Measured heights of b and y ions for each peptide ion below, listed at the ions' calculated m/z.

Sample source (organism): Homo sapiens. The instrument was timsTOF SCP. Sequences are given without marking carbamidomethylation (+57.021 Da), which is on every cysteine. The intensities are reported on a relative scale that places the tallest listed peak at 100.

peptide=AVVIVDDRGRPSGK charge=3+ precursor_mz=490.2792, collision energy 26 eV
270.181 42 b_3
379.225 28 y_7++
388.219 14 y_4
436.738 39 y_8++
543.786 42 y_10++
600.328 52 y_11++
601.342 2 y_6
649.862 100 y_12++
699.397 21 y_13++
757.443 17 y_7

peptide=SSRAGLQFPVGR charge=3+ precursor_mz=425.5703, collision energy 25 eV
232.140 22 y_2
331.209 34 y_3
350.690 41 b_7++
402.210 24 b_4
424.225 25 b_8++
428.262 100 y_4
459.231 38 b_5
572.315 27 b_6
575.330 40 y_5
700.374 59 b_7
703.389 15 y_6
847.442 27 b_8

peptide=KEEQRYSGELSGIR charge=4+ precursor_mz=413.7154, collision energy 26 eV
288.203 33 y_2
345.224 40 y_3
387.187 16 b_3
432.257 100 y_4
489.736 13 b_8++
545.341 57 y_5
554.257 57 b_9++
610.799 29 b_10++
633.333 27 y_11++
654.315 4 b_11++
731.405 3 y_7
1107.506 15 b_9

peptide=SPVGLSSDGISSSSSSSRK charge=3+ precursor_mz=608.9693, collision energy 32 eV
284.160 61 b_3
369.691 100 y_7++
454.266 78 b_5
541.298 52 b_6
564.310 70 y_5
599.289 61 y_12++
651.342 75 y_6
686.321 61 y_14++
738.374 21 y_7
800.378 7 b_9
820.908 55 y_17++
825.406 37 y_8
912.438 44 y_9
913.463 63 b_10

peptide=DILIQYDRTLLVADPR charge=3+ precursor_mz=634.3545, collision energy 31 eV
229.118 20 b_2
229.622 12 y_4++
272.172 100 y_2
342.202 35 b_3
387.199 24 y_3
455.286 21 b_4
458.236 22 y_4
520.814 34 y_9++
557.304 39 y_5
578.328 27 y_10++
583.345 23 b_5
659.859 21 y_11++
670.388 21 y_6
723.889 56 y_12++
780.431 25 y_13++
783.472 6 y_7
836.973 23 y_14++
884.520 16 y_8
1118.584 8 b_9
1231.668 24 b_10